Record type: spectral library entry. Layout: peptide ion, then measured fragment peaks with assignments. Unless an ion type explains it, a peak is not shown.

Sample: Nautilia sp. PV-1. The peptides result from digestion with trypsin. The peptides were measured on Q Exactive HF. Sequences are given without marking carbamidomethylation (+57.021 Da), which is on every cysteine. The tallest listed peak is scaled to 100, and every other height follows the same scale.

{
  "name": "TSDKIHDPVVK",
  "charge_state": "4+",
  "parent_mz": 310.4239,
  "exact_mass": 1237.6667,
  "ions": {"110.07": [14, "H immonium"], "129.10": [100, "y1-H2O"], "130.09": [45, "y1-NH3"], "147.11": [82, "y1"], "161.09": [14, "a2"], "171.08": [10, "b2-H2O"], "189.09": [10, "b2"], "221.65": [14, "y4++"], "228.17": [8, "y2-H2O"], "246.18": [49, "y2"], "345.25": [5, "y3"], "399.19": [16, "b7++"], "442.30": [19, "y4"], "494.27": [12, "internal-DKIH"]}
}
ID confidence: 99%

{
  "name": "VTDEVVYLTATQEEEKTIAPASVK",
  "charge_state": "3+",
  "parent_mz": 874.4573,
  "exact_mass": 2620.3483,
  "ions": {"136.08": [11, "Y immonium"], "173.13": [29, "a2"], "201.12": [39, "b2"], "217.08": [12, "internal-TD"], "245.08": [44, "internal-DE"], "263.14": [12, "internal-VY"], "277.15": [11, "internal-YL"], "298.14": [24, "b3-H2O"], "316.15": [31, "b3"], "333.21": [12, "y3"], "344.14": [40, "internal-DEV"], "346.12": [43, "internal-TDE"], "417.20": [25, "a4"], "445.19": [87, "b4"], "501.30": [91, "y5"], "516.27": [13, "a5"], "526.25": [13, "b5-H2O"], "544.26": [70, "b5"], "572.34": [53, "y6"], "643.33": [10, "b6"], "765.90": [49, "y14++"], "786.47": [25, "y8"], "801.42": [46, "y15++"], "842.94": [11, "y16-H2O++"], "851.94": [83, "y16++"], "908.49": [70, "y17++"], "914.57": [15, "y9"], "990.02": [100, "y18++"], "1039.55": [89, "y19++"], "1043.61": [13, "y10"], "1301.69": [23, "y12"]}
}
ID confidence: 99%

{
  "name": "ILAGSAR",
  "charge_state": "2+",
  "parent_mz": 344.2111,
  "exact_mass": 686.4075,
  "ions": {"157.13": [3, "internal-LA-CO"], "158.09": [3, "y1-NH3"], "175.12": [10, "y1"], "185.13": [2, "internal-LA"], "198.09": [2, "internal-AGS-H2O"], "199.18": [39, "a2"], "216.10": [2, "internal-AGS"], "227.18": [10, "b2"], "229.13": [3, "y2-NH3"], "287.13": [1, "internal-AGSA"], "316.16": [3, "y3-NH3"], "390.21": [16, "y4"], "442.27": [5, "b5"], "443.24": [2, "y5-H2O"], "444.22": [5, "y5-NH3"], "461.25": [100, "y5"], "574.33": [34, "y6"]}
}
ID confidence: 99%

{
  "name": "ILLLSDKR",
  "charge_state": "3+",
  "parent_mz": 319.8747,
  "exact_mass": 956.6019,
  "ions": {"175.12": [31, "y1"], "199.18": [100, "a2"], "227.18": [26, "b2"], "303.21": [77, "y2"], "309.68": [19, "y5++"], "366.22": [16, "y6++"], "422.77": [4, "y7++"], "505.27": [51, "y4"], "618.36": [81, "y5"], "731.44": [18, "y6"]}
}
ID confidence: 99%

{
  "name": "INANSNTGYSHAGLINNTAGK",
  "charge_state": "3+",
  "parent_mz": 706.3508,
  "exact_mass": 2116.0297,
  "ions": {"129.10": [38, "y1-H2O"], "136.08": [52, "Y immonium"], "147.11": [16, "y1"], "200.14": [15, "a2"], "204.13": [26, "y2"], "211.11": [20, "b2-NH3"], "228.13": [100, "b2"], "275.17": [26, "y3"], "299.17": [12, "b3"], "604.30": [22, "y6"], "717.39": [18, "y7"], "752.38": [21, "y15++"], "843.91": [18, "y17-H2O++"], "852.92": [78, "y17++"], "887.49": [68, "y9"], "909.95": [39, "y18++"], "945.46": [72, "y19++"], "958.53": [36, "y10"], "993.97": [14, "y20-NH3++"], "1002.48": [23, "y20++"], "1182.62": [16, "y12"]}
}
ID confidence: 99%